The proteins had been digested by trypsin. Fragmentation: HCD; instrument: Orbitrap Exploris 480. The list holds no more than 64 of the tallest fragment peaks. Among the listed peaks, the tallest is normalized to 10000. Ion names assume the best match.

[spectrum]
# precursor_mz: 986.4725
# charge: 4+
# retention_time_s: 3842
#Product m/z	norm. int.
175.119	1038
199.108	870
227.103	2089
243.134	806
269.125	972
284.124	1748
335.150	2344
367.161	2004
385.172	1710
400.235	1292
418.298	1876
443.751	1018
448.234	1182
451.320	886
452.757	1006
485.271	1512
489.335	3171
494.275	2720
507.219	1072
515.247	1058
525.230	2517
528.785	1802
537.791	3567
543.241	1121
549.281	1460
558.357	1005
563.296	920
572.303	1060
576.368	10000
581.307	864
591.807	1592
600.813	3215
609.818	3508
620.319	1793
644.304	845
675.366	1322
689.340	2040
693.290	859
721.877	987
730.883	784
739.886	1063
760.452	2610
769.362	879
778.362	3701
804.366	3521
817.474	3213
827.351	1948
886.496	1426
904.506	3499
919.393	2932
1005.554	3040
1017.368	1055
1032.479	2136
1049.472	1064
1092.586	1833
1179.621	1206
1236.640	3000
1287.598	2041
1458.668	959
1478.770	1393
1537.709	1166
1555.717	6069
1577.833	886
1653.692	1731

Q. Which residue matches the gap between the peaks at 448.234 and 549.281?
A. A gap of 101.047 fits threonine (T), residue mass 101.048.

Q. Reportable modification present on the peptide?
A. Yep: a TMTpro tag on the N-terminus, phosphorylation on S33 and carbamidomethylation on C37.

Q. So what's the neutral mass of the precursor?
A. It comes to 3941.861 Da, via (m/z − 1.00728) × 4.

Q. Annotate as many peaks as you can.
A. y1 +R at 175.12, y2 +C(+57.02) at 335.15, y3 +I at 448.23, y4 +T at 549.28, y5 +A at 620.32, y8 +DDS(+79.97) at 1017.37, y12++ at 693.29, y16 at 1653.69, y16++ at 827.35, b1 +(+304.21)-L at 418.30, b2 +A at 489.34, b3 +S at 576.37, b5 +PS at 760.45, b6 +G at 817.47, b7 +S at 904.51, b8 +T at 1005.55, b9 +S at 1092.59, b10 +S at 1179.62, b11 +G at 1236.64, b13 +LE at 1478.77, b14 +V at 1577.83, y6-H3PO4 at 689.34, y7-H3PO4 at 804.37, y8-H3PO4 at 919.39, y9-H3PO4 at 1032.48, y12-H3PO4 at 1287.60, y12-H3PO4++ at 644.30, y15-H3PO4 at 1458.67, y16-H3PO4 at 1555.72, y16-H3PO4++ at 778.36, y22-H3PO4++ at 1049.47, b3-H2O at 558.36, b7-H2O at 886.50, internal PE-CO at 199.11, internal PE at 227.10, internal LE at 243.13, internal PGGG at 269.13, internal PEG at 284.12, internal PEGT at 385.17, internal PEGTSA at 543.24

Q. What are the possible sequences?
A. (+304.21)-LASPSGSTSSGLEVVAPEGTSAPGGGPGTLDDS(+79.97)ATIC(+57.02)R - confident, 99%